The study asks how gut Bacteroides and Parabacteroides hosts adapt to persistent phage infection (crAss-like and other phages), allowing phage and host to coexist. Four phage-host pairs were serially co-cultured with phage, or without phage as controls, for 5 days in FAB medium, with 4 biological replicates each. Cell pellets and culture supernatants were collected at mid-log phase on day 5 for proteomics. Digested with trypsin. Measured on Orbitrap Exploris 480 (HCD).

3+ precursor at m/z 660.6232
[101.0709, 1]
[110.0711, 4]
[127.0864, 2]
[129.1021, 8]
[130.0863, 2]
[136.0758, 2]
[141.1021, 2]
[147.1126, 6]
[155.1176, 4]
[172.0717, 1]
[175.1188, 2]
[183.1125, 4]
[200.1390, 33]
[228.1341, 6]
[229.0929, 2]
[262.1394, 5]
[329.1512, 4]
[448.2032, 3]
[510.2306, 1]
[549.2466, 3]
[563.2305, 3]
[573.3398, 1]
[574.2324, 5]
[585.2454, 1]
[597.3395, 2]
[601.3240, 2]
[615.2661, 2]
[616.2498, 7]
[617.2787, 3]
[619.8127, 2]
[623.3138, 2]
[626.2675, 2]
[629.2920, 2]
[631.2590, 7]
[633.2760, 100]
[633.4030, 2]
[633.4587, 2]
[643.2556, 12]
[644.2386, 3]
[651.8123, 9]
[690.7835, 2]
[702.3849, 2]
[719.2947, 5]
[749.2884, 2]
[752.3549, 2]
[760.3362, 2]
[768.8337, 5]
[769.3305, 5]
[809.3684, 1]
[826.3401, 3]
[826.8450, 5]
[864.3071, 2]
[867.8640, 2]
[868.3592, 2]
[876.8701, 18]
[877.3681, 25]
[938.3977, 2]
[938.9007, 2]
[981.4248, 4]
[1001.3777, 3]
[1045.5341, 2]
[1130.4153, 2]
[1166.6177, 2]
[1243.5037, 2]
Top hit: NITDVGHLEHDADDGEDK
Confidence: 99%
Modifications: none | Chemical formula: C80H122N24O35 | Monoisotopic mass: 1978.8504 Da | Backbone bonds with an ion: 14 of 17 | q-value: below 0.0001 | Neutral mass: 1978.848 Da | Order not fixed by the main ion series: N1-I2, H10-D11, G15-E16
Assigned peaks:
[101.0709, 1] n/a
[110.0711, 4] immonium H
[127.0864, 2] n/a
[129.1021, 8] y1-H2O
[130.0863, 2] y1-NH3
[136.0758, 2] n/a
[141.1021, 2] n/a
[147.1126, 6] y1
[155.1176, 4] n/a
[172.0717, 1] n/a
[175.1188, 2] n/a
[183.1125, 4] n/a
[200.1390, 33] a2
[228.1341, 6] b2
[229.0929, 2] n/a
[262.1394, 5] y2
[329.1512, 4] n/a
[448.2032, 3] y4
[510.2306, 1] n/a
[549.2466, 3] n/a
[563.2305, 3] y5
[573.3398, 1] n/a
[574.2324, 5] n/a
[585.2454, 1] n/a
[597.3395, 2] n/a
[601.3240, 2] n/a
[615.2661, 2] n/a
[616.2498, 7] n/a
[617.2787, 3] n/a
[619.8127, 2] n/a
[623.3138, 2] n/a
[626.2675, 2] n/a
[629.2920, 2] n/a
[631.2590, 7] n/a
[633.2760, 100] n/a
[633.4030, 2] n/a
[633.4587, 2] n/a
[643.2556, 12] n/a
[644.2386, 3] n/a
[651.8123, 9] b12^2+
[690.7835, 2] y12^2+
[702.3849, 2] n/a
[719.2947, 5] y13^2+
[749.2884, 2] y7
[752.3549, 2] n/a
[760.3362, 2] n/a
[768.8337, 5] y14^2+
[769.3305, 5] y14^2+ isotope
[809.3684, 1] n/a
[826.3401, 3] y15^2+
[826.8450, 5] y15^2+ isotope
[864.3071, 2] n/a
[867.8640, 2] y16-H2O^2+
[868.3592, 2] y16-NH3^2+
[876.8701, 18] y16^2+
[877.3681, 25] y16^2+ isotope
[938.3977, 2] n/a
[938.9007, 2] n/a
[981.4248, 4] n/a
[1001.3777, 3] y9
[1045.5341, 2] n/a
[1130.4153, 2] y10
[1166.6177, 2] n/a
[1243.5037, 2] y11